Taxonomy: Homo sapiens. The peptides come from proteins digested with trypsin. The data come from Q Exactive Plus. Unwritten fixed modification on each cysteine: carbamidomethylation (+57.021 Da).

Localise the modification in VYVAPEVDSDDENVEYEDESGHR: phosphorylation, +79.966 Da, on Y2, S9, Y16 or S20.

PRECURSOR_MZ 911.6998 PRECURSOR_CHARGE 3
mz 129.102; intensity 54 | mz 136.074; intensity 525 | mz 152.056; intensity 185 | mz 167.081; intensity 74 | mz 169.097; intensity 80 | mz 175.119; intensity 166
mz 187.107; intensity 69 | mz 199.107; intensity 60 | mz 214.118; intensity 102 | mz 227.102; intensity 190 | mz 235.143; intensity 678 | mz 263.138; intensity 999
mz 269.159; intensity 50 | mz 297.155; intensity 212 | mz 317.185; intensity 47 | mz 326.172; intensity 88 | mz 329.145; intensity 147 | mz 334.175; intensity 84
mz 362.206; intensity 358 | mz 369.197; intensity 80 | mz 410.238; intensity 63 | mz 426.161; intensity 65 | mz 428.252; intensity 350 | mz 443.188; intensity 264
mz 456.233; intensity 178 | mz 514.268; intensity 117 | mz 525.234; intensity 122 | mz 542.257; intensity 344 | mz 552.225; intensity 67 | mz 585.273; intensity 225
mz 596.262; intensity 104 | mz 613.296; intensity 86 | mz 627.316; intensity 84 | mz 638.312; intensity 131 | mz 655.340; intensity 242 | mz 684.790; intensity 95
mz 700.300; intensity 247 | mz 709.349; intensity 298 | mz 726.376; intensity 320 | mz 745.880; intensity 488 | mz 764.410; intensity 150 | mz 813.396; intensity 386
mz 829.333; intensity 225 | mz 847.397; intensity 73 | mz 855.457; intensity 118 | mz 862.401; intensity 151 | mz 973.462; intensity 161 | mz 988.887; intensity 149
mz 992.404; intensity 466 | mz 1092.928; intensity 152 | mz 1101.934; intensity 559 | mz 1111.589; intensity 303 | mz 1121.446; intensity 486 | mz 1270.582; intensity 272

The answer is S9, corresponding to VYVAPEVDS(ph)DDENVEYEDESGHR. Compatible with b2 at 263.138 and b3 at 362.206: S9. Not compatible: Y2. Supporting ion data: y8 at 992.404 and y9 at 1121.446. Fit: S9, not Y16. What is seen for y6 at 700.300, y8 at 992.404 and y9 at 1121.446 fits S9 and does not fit S20.

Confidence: 99%
Peaks accounted for:
175.119 y1
369.197 y3
456.233 y4
585.273 y5
700.300 y6
992.404 y8
1121.446 y9
263.138 b2
362.206 b3
552.225 y9-H2O 2+
988.887 y17-H3PO4 2+
1101.934 y19-H3PO4 2+
235.143 a2
169.097 int. AP
199.107 int. PE-CO
214.118 int. NV
227.102 int. PE
326.172 int. PEV
334.175 int. YVA
136.074 imm. Y